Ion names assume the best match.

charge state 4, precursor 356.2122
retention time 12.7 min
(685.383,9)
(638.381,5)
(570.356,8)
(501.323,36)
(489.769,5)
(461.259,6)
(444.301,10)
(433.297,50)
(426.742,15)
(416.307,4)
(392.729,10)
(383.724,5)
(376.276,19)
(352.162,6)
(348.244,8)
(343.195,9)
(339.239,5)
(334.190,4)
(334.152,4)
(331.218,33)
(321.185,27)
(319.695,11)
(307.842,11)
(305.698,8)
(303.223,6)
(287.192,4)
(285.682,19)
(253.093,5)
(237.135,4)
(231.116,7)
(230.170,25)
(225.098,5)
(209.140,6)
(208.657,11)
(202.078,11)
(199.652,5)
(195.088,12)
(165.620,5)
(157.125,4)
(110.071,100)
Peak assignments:
110.071 → imm H
195.088 → int GH
209.140 → int HV-CO
225.098 → int DH-CO
230.170 → whole tag
237.135 → int HV
253.093 → int DH
285.682 → y3++
303.223 → a1
307.842 → y6+++
319.695 → b4++
331.218 → b1
334.190 → y4-H2O++
343.195 → y4++
352.162 → int HVD
376.276 → y1
383.724 → y5-H2O++
392.729 → y5++
416.307 → a2
426.742 → b6++
433.297 → y2
444.301 → b2
461.259 → y6++
489.769 → y7++
501.323 → b3
570.356 → y3
638.381 → b4
685.383 → y4
Proposed sequence: [+229.1629]-TIGHVDHGK[+229.1629]
Match confidence: 0.99
Modifications: a TMT 6/10/11-plex tag on the N-terminus and a TMT 6/10/11-plex tag on K9; Elemental formula: C57[13C]8H106N16[15N]2O17; Calculated mass: 1420.8192 Da; Precursor neutral mass: 1420.820 Da; Order taken from the database: none

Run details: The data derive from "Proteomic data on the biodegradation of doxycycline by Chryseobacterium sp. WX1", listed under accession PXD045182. The sample material stems from Chryseobacterium sp. P567. A doxycycline-degrading bacterium, Chryseobacterium sp. WX1, was studied to understand the molecular basis of doxycycline degradation. Cells were grown in triplicate in degradation medium with or without doxycycline (50 mg/L) for 24 h, and proteomes were compared by TMT-labelled quantitative proteomics, with the pooled TMT sample fractionated into 14 runs. Sample conditions: strain: WX1; material: cells; time: 24 h; medium: doxycycline degradation medium. The sample was digested using trypsin. Setup: Orbitrap Exploris 480, HCD.